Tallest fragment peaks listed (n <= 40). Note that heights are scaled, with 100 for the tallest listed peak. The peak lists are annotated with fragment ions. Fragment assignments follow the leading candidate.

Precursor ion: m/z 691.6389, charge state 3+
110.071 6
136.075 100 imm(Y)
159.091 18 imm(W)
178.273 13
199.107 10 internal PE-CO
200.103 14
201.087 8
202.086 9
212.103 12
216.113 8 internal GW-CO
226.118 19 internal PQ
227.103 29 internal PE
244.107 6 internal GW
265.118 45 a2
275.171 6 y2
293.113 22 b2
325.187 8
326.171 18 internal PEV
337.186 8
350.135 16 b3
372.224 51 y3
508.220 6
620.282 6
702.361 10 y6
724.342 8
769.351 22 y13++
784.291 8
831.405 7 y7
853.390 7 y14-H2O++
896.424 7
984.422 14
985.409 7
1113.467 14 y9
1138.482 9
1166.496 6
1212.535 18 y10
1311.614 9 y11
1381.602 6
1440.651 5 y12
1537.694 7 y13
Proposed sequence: YEGWPEVVEMEGC[+57.0215]IPQK with a sodium ion in place of a proton (+21.982 Da) (unlocalised)
Posterior probability: 0.90
Protein match: Protein FAM3C (FAM3C, Q92520)
Observed mass: 2071.895 Da

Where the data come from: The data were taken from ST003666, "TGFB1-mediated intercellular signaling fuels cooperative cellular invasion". Material from Homo sapiens was analysed. Sample details: material: conditioned medium; strain: leader subpopulation. The peptides come from proteins digested with trypsin. The spectra come from Thermo Orbitrap Fusion Lumos Tribrid, and fragmentation was by HCD.